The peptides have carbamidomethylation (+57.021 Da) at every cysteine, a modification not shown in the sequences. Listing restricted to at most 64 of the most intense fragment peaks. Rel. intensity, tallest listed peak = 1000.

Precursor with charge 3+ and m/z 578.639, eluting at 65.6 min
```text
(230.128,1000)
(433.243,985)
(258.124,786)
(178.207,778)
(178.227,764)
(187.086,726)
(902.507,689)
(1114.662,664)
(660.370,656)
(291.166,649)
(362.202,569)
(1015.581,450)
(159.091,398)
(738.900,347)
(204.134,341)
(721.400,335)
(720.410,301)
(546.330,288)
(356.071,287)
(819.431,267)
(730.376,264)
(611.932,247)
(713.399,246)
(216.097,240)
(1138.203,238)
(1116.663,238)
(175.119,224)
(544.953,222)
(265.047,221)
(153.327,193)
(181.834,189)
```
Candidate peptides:
  AWNTM(ox)VLK(gg)NIAASGK: very high
Mods: oxidation on M5 and a diglycine remnant of ubiquitin on K8
Elemental formula: C75H124N22O23S
Monoisotopic mass: 1732.8930 Da
Bond coverage: 10 of 14
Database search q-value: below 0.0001
Protein: Glycogen phosphorylase, liver form (PYGL, P06737)
Taxon: Homo sapiens
Observed mass: 1732.895 Da
Fragment annotation:
```text
(230.128,1000) = a2
(433.243,985) = y5
(258.124,786) = b2
(178.207,778) = unassigned
(178.227,764) = unassigned
(187.086,726) = unassigned
(902.507,689) = y8
(1114.662,664) = y10
(660.370,656) = y7
(291.166,649) = y3
(362.202,569) = y4
(1015.581,450) = y9
(159.091,398) = immonium W
(738.900,347) = y13^2+
(204.134,341) = y2
(721.400,335) = unassigned
(720.410,301) = unassigned
(546.330,288) = y6
(356.071,287) = unassigned
(819.431,267) = unassigned
(730.376,264) = y13-17^2+
(611.932,247) = unassigned
(713.399,246) = unassigned
(216.097,240) = int. NT
(1138.203,238) = unassigned
(1116.663,238) = unassigned
(175.119,224) = unassigned
(544.953,222) = unassigned
(265.047,221) = unassigned
(153.327,193) = unassigned
(181.834,189) = unassigned
```

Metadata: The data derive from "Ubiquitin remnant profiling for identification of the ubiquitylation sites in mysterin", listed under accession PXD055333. In terms of species, the sample is from Homo sapiens. Recorded for this sample: strain: HEK293T; material: cells; genotype: mysterin RING finger and ATPase mutant (H4014N/K2426A/K2775A) overexpression; extract: K-ε-GG ubiquitin remnant peptide enrichment. Enzymatic digestion was performed using trypsin. Fragmentation by HCD; spectra measured on Orbitrap Fusion Lumos.